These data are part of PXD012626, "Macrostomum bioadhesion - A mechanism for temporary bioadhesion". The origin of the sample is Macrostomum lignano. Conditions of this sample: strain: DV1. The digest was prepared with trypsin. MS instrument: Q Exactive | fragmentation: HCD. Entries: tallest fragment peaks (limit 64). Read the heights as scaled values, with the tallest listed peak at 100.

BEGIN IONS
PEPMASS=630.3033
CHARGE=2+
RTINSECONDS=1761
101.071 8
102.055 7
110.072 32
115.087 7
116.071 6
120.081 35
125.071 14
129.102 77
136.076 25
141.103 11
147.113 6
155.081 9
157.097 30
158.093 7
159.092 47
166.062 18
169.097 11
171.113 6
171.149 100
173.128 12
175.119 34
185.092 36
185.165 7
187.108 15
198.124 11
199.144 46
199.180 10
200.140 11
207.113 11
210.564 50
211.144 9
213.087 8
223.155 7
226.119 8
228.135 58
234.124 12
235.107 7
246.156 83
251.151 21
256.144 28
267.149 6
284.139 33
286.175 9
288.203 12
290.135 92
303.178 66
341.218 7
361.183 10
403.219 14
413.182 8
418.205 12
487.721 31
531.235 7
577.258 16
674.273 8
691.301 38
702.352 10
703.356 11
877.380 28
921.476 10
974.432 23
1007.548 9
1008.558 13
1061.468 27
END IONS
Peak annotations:
y1	175.12
y2	246.16
y3	361.18
y5	577.26
y6	691.30
y7	877.38
y8	974.43
y8(2+)	487.72
y9	1061.47
y9(2+)	531.24
b2	199.14
b3	286.18
y1-NH3	158.09
y6-NH3	674.27
a2	171.15
imm(E)	102.06
imm(W)	159.09
Matches:
1. VVSPWNSEDAR (99%)
Molecular formula: C54H82N16O19
Precursor error: -1.7 ppm
Matched intensity: 36%
Stretches of unproven order: S7-E8